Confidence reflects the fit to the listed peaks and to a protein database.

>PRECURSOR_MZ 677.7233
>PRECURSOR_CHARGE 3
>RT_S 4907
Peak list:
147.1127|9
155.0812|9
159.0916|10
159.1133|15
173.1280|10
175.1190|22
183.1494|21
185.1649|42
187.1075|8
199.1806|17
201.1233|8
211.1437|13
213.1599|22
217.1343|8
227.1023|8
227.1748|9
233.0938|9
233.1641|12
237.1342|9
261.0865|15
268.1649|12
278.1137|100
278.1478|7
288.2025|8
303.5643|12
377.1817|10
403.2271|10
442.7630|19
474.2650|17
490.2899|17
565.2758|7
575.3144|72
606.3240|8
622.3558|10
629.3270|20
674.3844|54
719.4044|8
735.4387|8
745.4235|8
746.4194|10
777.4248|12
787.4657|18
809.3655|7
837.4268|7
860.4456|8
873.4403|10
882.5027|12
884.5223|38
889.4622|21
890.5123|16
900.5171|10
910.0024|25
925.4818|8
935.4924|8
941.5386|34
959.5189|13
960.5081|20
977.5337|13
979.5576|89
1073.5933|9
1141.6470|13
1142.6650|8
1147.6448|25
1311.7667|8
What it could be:
  VLLEQHGISLGPLVTAVER | high, 99%
Elemental formula: C91H155N25O27 | Calculated mass: 2030.1524 Da | Intensity explained: 53% | Bond coverage: 13 of 18 | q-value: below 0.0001 | Taxon: Bos taurus | Neutral mass: 2030.148 Da
Annotated peaks: 175.1190 -> y1, 403.2271 -> y3, 474.2650 -> y4, 575.3144 -> y5, 674.3844 -> y6, 787.4657 -> y7, 884.5223 -> y8, 442.7630 -> y8²⁺, 941.5386 -> y9, 1141.6470 -> y11, 1311.7667 -> y13, 910.0024 -> y17²⁺, 213.1599 -> b2, 777.4248 -> b7, 890.5123 -> b8, 977.5337 -> b9, 1147.6448 -> b11, 959.5189 -> b9-H2O, 960.5081 -> b9-NH3, 1073.5933 -> b10-NH3, 185.1649 -> a2, 155.0812 -> internal GP, 173.1280 -> internal IS-CO, 183.1494 -> internal PL-CO, 199.1806 -> internal LL-CO, 201.1233 -> internal IS, 211.1437 -> internal PL, 227.1748 -> internal LL, 268.1649 -> internal LGP

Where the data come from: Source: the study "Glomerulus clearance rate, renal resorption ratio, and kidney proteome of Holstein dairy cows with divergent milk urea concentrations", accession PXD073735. Taxon: Bos taurus. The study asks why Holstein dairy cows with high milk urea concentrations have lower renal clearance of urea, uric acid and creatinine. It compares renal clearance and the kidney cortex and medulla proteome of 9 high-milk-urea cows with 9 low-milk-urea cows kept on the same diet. Experimental condition: strain: German Holstein; material: kidney cortex and medulla; medium: total mixed ration, 15% crude protein. Proteolytic enzyme: trypsin. Instrument: Q Exactive HF.